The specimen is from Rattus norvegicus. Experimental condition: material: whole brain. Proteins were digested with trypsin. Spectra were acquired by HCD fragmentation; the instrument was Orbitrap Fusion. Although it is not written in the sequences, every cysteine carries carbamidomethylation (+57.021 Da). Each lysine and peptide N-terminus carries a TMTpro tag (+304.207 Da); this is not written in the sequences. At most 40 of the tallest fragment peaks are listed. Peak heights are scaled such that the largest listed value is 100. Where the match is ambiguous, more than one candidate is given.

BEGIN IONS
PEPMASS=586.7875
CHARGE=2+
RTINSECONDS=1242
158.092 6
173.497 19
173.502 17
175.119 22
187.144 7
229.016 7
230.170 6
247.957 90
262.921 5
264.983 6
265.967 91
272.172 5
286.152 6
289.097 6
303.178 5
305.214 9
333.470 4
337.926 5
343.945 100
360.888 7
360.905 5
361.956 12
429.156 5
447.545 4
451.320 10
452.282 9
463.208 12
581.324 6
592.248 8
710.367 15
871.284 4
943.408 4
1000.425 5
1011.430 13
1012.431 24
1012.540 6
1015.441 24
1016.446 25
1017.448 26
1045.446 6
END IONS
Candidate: FEEACGR
Match confidence: 0.85
Other candidates: something unlisted 0.15
Elemental formula: C43[13C]7H78N12[15N]2O16S | Precursor error: -1.0 ppm | Matched intensity: 13% | Order not fixed by the main ion series: A4-G6
Ion assignments:
- y1-NH3, 158.092
- y1, 175.119
- tag ion, 305.214
- b1, 452.282
- y4, 463.208
- b2, 581.324
- y5, 592.248
- b3, 710.367